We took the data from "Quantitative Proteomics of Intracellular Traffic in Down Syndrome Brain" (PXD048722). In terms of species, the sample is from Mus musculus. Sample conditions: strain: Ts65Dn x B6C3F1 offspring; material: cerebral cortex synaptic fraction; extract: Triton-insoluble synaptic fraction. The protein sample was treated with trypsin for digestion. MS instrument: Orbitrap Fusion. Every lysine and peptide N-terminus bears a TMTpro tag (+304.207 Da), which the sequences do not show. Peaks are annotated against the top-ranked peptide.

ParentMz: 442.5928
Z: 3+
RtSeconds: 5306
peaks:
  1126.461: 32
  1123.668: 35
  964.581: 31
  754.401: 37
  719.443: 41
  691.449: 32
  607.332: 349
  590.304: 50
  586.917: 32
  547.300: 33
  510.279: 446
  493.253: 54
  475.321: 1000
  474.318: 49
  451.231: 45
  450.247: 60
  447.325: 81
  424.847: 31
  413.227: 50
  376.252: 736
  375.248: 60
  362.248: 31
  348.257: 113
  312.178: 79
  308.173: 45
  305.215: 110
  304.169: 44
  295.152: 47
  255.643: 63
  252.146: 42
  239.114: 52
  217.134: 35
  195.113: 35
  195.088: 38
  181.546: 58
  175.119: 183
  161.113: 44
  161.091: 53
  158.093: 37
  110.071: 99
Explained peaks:
mz,ion
175.119,y1 +R
312.178,y2 +H
413.227,y3 +T
510.279,y4 +P
255.643,y4++
607.332,y5 +P
304.169,y5++
754.401,y6 +F
376.252,b1 +A
475.321,b2 +V
719.443,b4 +PF
158.093,y1-NH3
295.152,y2-NH3
493.253,y4-NH3
590.304,y5-NH3
348.257,a1
447.325,a2
691.449,a4
195.113,internal PP
239.114,internal TH
110.071,H immonium
305.215,whole tag
Match: AVPFPPTHR (confidence 0.99)
Monoisotopic mass: 1324.7576 Da
Explained intensity: 83%
Backbone bonds with an ion: 8 of 8
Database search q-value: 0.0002
Source protein: Serine/threonine-protein phosphatase 2B catalytic subunit beta isoform (Ppp3cb, P48453)
Residues: 29-37
Taxon: Mus musculus
Order taken from the database: none